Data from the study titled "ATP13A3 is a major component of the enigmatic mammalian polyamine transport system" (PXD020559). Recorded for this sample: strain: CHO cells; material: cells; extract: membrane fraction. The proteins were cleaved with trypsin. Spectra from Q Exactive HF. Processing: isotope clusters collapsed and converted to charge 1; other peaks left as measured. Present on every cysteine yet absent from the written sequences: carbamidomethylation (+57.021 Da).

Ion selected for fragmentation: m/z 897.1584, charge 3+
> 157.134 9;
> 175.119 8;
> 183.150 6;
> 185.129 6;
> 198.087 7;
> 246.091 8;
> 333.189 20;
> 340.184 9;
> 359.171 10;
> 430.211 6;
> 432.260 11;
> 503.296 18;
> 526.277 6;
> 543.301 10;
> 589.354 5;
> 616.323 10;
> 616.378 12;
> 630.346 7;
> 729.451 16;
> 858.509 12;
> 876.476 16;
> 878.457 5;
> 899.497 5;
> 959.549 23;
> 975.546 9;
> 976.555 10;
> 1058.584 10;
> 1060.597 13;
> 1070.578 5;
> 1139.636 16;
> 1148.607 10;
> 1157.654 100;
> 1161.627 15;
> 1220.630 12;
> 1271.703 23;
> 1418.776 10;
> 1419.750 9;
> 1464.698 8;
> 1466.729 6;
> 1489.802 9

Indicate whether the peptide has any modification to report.
None.

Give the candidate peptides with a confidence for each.
AIMNLVTGVTSLAFNPTTEILAVASR (prob. 99%)

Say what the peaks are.
y1+ (175.119); y3+ (333.189); y4+ (432.260); y5+ (503.296); y6+ (616.378); y7+ (729.451); y8+ (858.509); y9+ (959.549); y10+ (1060.597); y11+ (1157.654); y14+ (1489.802); b2+ (185.129); b4+ (430.211); b5+ (543.301); b9+ (899.497); b13+ (1271.703); b14+ (1418.776); y11-H2O+ (1139.636); b5-NH3+ (526.277); a2+ (157.134); MN internal (246.091); FNP internal (359.171)

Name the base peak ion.
The ion y11+ accounts for m/z 1157.654: the last 11 residues (PTTEILAVASR), charge 1+.

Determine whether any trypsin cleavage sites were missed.
No site was missed.

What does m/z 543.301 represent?
m/z 543.301 represents b5+, namely the first 5 residues (AIMNL), charge 1+.

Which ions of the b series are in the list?
b2, b4, b5, b9, b13 and b14.